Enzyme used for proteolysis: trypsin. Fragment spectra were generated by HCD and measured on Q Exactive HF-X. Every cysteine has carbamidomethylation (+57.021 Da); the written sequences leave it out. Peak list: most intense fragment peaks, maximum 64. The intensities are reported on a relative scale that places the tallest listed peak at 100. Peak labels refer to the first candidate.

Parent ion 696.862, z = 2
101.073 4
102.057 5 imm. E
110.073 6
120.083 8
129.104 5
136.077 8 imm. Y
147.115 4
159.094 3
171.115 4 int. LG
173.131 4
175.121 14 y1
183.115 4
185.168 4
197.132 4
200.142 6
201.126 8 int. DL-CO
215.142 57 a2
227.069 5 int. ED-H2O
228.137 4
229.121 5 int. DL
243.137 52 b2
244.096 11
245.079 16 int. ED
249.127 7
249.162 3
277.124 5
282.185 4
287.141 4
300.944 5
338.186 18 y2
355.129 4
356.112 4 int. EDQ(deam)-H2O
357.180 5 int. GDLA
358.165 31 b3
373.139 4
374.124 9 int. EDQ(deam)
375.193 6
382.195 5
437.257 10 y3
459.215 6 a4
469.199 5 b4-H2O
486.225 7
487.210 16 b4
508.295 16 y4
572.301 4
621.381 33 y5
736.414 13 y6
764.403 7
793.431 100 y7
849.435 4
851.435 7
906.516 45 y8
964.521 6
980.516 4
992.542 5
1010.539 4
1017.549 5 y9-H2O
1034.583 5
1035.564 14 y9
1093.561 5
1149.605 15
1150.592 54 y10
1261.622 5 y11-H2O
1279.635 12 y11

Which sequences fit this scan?
IEDQ(deam)LGDLAVYR
Est. probability: 99%
Lower-ranked matches: n/a

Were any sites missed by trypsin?
Zero missed sites.

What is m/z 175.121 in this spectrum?
The ion observed at m/z 175.121 is y1. It represents the last residue (R), charge 1+.